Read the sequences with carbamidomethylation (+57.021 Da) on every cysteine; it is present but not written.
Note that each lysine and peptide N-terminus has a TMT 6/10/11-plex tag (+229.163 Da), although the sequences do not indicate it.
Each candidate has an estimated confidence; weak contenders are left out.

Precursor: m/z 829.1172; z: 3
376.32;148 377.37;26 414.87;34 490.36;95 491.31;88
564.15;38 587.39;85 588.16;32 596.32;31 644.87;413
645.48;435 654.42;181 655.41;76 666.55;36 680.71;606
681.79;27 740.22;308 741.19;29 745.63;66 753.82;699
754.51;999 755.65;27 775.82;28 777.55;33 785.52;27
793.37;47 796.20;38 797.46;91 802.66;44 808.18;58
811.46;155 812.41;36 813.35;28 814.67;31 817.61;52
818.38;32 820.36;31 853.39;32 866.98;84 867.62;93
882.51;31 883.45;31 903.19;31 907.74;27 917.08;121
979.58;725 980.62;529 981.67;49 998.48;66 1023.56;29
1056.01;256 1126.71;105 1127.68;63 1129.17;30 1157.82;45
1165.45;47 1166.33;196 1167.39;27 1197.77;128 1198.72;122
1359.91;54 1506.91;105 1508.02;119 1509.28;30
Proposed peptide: KQLGCQDAFPEVYDK 0.99
Theoretical neutral mass: 2484.3291 Da; Share of listed intensity explained: 58%; Cleavages seen: 9 of 14; Protein match: Delta(24)-sterol reductase (Dhcr24, Q8VCH6); Protein positions: 495-509
Matched peaks: 979.58 (y6), 753.82 (b9^2+), 680.71 (b8^2+), 980.62 (y6 isotope), 644.87 (b7^2+), 1056.01 (b14^2+), 654.42 (y3), 376.32 (y1), 1197.77 (y8), 1198.72 (y8 isotope), 1508.02 (b9 isotope), 1506.91 (b9), 1126.71 (y7), 490.36 (y6^2+), 867.62 (b4-18), 491.31 (y2), 587.39 (b1 or b6^2+), 866.98 (b11^2+), 655.41 (y3 isotope), 1127.68 (y7 isotope), 1359.91 (b8), 802.66 (b10^2+), 414.87 (b3^2+), 882.51 (y5)

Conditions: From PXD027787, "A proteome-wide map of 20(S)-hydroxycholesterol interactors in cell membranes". The sample comes from Mus musculus. Recorded for this sample: strain: NIH3T3; material: cell lysate; extract: biotinylated 20(S)-hydroxycholesterol probe pulldown; method: TMT10plex labelling, real-time search. Enzymatic digestion was performed using trypsin. Fragmented by CID. MS2 resolution: low (0.5 m/z tolerance).